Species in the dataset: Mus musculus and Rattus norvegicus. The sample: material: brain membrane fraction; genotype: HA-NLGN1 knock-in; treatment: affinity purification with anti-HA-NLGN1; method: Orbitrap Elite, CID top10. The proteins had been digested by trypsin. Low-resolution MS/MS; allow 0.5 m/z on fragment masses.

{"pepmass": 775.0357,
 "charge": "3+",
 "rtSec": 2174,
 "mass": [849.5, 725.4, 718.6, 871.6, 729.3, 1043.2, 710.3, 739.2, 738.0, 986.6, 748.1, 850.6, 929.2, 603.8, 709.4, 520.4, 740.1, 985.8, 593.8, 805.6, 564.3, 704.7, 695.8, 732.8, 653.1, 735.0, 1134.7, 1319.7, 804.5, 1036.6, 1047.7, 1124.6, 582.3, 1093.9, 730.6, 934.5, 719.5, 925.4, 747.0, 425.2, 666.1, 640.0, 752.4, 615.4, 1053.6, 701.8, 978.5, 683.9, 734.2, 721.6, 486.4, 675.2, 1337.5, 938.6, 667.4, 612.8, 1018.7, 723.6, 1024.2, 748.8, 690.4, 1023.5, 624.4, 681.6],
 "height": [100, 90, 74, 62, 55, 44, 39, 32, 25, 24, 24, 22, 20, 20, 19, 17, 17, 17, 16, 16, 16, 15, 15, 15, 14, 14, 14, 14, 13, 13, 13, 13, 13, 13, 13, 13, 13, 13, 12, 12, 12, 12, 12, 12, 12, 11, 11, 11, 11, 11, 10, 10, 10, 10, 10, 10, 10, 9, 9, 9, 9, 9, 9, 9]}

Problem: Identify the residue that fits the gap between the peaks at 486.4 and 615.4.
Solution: They sit 129.0 apart, and that matches glutamate (E) (residue mass 129.0).

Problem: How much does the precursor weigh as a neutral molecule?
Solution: The expression (m/z − 1.00728) × 3 evaluates to 2322.085 Da.

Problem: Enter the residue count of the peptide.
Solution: Residues: 19.

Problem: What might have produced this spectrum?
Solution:
#1 HTDLDHEC[Carbamidomethyl]ESIHPHEVVLR (0.99)

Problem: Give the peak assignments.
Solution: y4 (486.4); b5 (582.3); y10²⁺ (593.8); b10²⁺ (612.8); y5 (615.4); b12²⁺ (738.0); y6 (752.4); y7 (849.5); y7 isotope (850.6); y14²⁺ (871.6); y15²⁺ (929.2); y16²⁺ (985.8); y8 (986.6); b17²⁺ (1018.7); y17²⁺ (1043.2); y18²⁺ (1093.9); b11 (1337.5)

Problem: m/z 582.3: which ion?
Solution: mz=582.3; ion=b5; description=the first 5 residues (HTDLD), charge 1+

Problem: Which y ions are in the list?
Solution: y4, y5, y6, y7, y8, y10, y14, y15, y16, y17 and y18.